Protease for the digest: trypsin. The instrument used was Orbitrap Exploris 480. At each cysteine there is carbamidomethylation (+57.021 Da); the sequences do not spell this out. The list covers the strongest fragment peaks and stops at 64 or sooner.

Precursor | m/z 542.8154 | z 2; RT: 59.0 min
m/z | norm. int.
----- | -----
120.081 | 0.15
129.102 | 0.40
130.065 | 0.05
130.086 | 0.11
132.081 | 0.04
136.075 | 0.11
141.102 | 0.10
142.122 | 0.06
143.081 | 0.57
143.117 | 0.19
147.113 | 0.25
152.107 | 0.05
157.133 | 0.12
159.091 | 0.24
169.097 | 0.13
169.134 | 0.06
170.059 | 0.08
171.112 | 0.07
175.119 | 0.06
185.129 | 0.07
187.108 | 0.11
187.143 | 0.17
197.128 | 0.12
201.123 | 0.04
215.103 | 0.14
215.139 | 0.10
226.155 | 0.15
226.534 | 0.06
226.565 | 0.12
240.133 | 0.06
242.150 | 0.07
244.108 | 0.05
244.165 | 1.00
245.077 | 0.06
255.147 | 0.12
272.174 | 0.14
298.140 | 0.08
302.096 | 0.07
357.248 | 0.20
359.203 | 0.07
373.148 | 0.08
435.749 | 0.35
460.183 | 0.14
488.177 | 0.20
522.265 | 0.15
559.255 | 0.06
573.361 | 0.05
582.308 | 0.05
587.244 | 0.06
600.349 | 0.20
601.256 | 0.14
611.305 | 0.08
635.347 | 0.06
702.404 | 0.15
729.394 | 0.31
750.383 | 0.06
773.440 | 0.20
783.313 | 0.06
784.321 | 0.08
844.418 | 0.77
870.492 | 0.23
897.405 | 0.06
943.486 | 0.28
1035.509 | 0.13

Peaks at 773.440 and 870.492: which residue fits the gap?
The observed gap, 97.052, agrees with the residue mass of proline (P), 97.053.

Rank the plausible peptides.
LTPAELEALK (confidence 0.99)

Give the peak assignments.
y1-H2O (129.102); y1-NH3 (130.086); y1 (147.113); a2 (187.143); b2-H2O (197.128); b2 (215.139); y8++ (435.749); y5 (573.361); y6 (702.404); y7 (773.440); y8 (870.492)
Likely co-fragmented peptide: LAFEKGEVDIYSPR [z=3] - y1 (175.119); b2 (185.129); y3 (359.203); y4 (522.265); y5 (635.347); y9 (1035.509)